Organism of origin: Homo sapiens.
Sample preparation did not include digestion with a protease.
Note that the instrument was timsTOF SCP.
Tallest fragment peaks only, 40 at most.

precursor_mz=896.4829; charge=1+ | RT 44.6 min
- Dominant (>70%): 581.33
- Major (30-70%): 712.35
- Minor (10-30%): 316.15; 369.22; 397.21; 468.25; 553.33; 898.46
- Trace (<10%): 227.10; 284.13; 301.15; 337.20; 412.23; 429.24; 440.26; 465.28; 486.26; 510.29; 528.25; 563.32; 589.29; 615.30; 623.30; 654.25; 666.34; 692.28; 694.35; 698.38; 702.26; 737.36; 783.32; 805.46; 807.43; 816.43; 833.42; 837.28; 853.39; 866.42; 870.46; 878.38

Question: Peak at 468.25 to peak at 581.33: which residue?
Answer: Subtraction gives 113.08, which matches the residue mass of leucine or isoleucine (L/I) (113.08).

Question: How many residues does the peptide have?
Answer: A total of 9 residues.

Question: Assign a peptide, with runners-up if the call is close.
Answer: ALPEGLPEA
Certainty: 99%
Other candidates: none

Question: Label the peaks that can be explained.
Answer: 227.10 [int(PE)], 284.13 [int(PEG)], 316.15 [y_3], 397.21 [int(LPEG)], 429.24 [y_4], 440.26 [a_5], 468.25 [b_5], 486.26 [y_5], 553.33 [a_6], 563.32 [b_6-H2O], 581.33 [b_6], 615.30 [y_6], 623.30 [int(PEGLPE)], 694.35 [y_7-H2O], 712.35 [y_7], 807.43 [b_8]

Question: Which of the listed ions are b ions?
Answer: b5, b6 and b8.

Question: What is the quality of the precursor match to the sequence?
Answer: With a calculated m/z of 896.4724, the error comes to +11.7 ppm.